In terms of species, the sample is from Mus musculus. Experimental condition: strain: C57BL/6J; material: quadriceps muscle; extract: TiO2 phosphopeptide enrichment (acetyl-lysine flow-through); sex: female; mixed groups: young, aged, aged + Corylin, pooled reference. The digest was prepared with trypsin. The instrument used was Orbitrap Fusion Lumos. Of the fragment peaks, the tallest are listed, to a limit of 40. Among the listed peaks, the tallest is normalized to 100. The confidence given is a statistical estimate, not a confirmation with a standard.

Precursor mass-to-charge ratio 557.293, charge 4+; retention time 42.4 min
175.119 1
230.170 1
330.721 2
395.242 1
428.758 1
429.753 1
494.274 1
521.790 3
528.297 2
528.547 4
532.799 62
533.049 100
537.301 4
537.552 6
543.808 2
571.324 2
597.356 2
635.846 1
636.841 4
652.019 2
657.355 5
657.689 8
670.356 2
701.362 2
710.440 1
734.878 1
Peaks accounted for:
* 175.119 = y1
* 230.170 = whole tag
* 330.721 = y3(2+)
* 395.242 = y4(2+)
* 428.758 = b5(2+)
* 429.753 = y5-98(2+)
* 494.274 = y6-98(2+)
* 521.790 = b7(2+)
* 532.799 = prec-98(4+)
* 533.049 = prec-98(4+) isotope
* 543.808 = y7-98(2+)
* 571.324 = b8(2+)
* 597.356 = b3-17
* 635.846 = b9(2+)
* 636.841 = y9-98(2+)
* 670.356 = b10-98(2+)
* 701.362 = y10-98(2+)
* 710.440 = b4-17
* 734.878 = b11-98(2+)
Candidates:
- [TMT6plex]-VRELEGEVES[Phospho]EQK[TMT6plex]R (confidence 0.99)
Modified residues: a TMT 6/10/11-plex tag on the N-terminus, phosphorylation on S10 and a TMT 6/10/11-plex tag on K13 | Elemental formula: C85[13C]8H159N24[15N]2O34P | Calculated monoisotopic mass: 2225.1459 Da | Matched intensity: 87% | Bonds covered: 7 of 13 | Organism: Mus musculus | Neutral mass: 2225.143 Da | Order not shown by the fragments: V1-E5, G6-E7, Q12-K13